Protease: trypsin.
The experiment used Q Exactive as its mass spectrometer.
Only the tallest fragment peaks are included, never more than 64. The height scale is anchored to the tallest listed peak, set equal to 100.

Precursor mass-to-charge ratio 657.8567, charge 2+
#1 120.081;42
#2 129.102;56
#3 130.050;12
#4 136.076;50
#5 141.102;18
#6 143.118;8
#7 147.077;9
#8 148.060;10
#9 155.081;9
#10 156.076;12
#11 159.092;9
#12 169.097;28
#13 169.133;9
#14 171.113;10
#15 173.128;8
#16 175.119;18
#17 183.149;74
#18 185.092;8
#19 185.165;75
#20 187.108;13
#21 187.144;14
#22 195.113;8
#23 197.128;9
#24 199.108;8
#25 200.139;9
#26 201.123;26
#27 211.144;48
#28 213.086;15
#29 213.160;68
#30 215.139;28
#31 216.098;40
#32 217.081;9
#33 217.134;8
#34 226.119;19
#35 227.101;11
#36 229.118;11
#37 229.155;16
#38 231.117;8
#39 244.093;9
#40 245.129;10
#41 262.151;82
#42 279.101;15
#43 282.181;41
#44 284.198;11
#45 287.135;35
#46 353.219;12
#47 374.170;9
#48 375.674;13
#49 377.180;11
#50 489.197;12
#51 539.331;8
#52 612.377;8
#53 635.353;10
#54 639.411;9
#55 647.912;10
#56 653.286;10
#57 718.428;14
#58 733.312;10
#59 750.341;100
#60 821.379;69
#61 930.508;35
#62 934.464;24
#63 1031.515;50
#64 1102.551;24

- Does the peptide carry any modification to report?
  No, there is none to report.

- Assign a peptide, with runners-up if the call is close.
  IVAPIAPFEDSR [secure]

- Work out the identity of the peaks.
  120.081 (imm F); 141.102 (int. AP-CO); 143.118 (int. VA-CO); 169.097 (int. AP); 171.113 (int. VA); 175.119 (y1); 183.149 (int. PI-CO); 185.165 (a2); 211.144 (int. PI); 213.160 (b2); 217.134 (int. PF-CO); 245.129 (int. PF); 262.151 (y2); 282.181 (int. API); 284.198 (b3); 353.219 (int. APIA); 374.170 (int. PFE); 375.674 (y6(2+)); 377.180 (y3); 489.197 (y4-NH3); 653.286 (y5); 733.312 (y6-NH3); 750.341 (y6); 821.379 (y7); 934.464 (y8); 1031.515 (y9); 1102.551 (y10)

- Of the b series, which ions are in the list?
  b2 and b3.